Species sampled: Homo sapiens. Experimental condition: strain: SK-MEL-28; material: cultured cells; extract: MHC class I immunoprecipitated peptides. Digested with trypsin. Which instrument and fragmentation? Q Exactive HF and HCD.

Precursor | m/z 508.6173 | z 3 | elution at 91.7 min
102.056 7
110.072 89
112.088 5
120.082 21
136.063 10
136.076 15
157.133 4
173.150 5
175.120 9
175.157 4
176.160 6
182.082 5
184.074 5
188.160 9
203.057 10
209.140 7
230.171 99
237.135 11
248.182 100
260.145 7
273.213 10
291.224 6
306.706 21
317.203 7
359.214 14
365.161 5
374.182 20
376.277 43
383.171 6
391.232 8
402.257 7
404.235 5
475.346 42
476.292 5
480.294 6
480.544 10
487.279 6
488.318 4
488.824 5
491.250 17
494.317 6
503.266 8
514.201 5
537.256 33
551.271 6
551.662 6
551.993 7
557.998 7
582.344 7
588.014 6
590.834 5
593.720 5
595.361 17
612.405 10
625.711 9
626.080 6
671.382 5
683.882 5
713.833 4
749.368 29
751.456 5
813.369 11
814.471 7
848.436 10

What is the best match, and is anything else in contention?
1. [+229.1629]-SSM[+15.9949]FDVHVK[+229.1629] (very high)

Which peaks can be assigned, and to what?
110.072 is Imm-H | 120.082 is Imm-F | 230.171 is cleaved tag | 306.706 is y3(2+) | 317.203 is b1 | 376.277 is y1 | 404.235 is b2 | 475.346 is y2 | 551.271 is b3 | 612.405 is y3 | 749.368 is b5-64 | 813.369 is b5 | 848.436 is b6-64

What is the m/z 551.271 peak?
m/z 551.271 is due to b3, that is, the first 3 residues (SSM), charge 1+.

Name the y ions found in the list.
y1, y2 and y3.